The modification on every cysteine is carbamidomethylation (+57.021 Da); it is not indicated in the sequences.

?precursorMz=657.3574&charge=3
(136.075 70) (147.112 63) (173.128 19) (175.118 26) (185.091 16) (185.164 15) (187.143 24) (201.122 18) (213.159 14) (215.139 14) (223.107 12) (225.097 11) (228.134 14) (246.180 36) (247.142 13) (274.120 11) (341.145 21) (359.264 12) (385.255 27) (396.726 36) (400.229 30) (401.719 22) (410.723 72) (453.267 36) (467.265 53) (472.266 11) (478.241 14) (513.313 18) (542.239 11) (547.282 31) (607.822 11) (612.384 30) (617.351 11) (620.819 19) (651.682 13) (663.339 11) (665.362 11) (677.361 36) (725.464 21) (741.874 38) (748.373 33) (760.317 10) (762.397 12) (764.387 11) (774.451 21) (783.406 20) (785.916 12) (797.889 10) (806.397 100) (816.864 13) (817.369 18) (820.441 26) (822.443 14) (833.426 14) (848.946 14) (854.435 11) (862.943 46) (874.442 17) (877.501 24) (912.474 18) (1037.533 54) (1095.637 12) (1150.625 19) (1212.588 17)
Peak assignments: y1 +K = 147.11 | y2 +V = 246.18 | y3 +I = 359.26 | y5 +EE = 617.35 | y7 +FI = 877.50 | y8 +C = 1037.53 | y9 +I = 1150.63 | y13++ = 785.92 | b3 +KRD = 400.23 | b7 = 820.44 | b7++ = 410.72 | b8++ +I = 467.27 | b9++ +C = 547.28 | b10++ +F = 620.82 | b11++ +I = 677.36 | b12++ +E = 741.87 | b13++ +E = 806.40 | b14++ +I = 862.94 | b15++ +V = 912.47 | b7-H2O++ = 401.72 | b13-NH3++ = 797.89 | b14-NH3++ = 854.44 | prec-NH3+++ = 651.68 | internal IV-CO = 185.16 | internal IV = 213.16 | internal SH = 225.10 | internal IC = 274.12
First choice: KRDPVSHICFIEEIVK, 99%
Theoretical neutral mass: 1969.0455 Da
Precursor mass error: +2.5 ppm
Share of listed intensity explained: 53%

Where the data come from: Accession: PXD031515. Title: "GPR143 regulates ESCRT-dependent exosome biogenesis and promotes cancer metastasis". The origin of the sample is Homo sapiens. Acquisition instrument: Q Exactive.